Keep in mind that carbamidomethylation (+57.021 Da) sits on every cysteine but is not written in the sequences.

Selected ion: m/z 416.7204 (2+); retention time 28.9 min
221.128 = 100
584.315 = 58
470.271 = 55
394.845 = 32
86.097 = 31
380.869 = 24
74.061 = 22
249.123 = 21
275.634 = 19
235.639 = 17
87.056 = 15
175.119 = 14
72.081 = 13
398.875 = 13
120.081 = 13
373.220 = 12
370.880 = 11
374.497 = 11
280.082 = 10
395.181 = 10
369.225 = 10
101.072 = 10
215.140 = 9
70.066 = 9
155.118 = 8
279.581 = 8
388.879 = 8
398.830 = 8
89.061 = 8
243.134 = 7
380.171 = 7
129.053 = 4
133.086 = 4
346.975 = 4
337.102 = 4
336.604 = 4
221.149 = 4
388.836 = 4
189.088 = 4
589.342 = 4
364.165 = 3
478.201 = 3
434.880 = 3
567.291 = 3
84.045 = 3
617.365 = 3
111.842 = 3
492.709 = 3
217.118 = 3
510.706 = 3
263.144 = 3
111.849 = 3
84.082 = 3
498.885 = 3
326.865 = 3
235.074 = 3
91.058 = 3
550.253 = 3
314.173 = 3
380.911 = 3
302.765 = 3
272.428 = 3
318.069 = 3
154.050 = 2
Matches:
* TFNPPTR 90%
Monoisotopic mass: 831.4239 Da; Precursor error: +2.8 ppm; Matched intensity: 48%; Backbone bonds with an ion: 4 of 6; Protein: Rho GTPase-activating protein 5 (Arhgap5, P97393)
Peak annotations:
a_2: 221.13
y_5: 584.32
y_4: 470.27
a_1: 74.06
b_2: 249.12
y_4++: 235.64
N immonium: 87.06
y_1: 175.12
F immonium: 120.08
y_3: 373.22
P immonium: 70.07
y_5-NH3: 567.29

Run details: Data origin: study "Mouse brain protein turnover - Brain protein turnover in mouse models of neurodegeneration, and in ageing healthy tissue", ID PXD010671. The sample under study is from Mus musculus. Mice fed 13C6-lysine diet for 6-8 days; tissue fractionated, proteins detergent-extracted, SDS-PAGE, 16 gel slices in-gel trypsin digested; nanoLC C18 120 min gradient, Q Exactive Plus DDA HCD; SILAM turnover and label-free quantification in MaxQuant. The sample: medium: heavy lysine (13C6-lysine) diet. Peptides were generated by digestion with trypsin. Peptides were fragmented with HCD.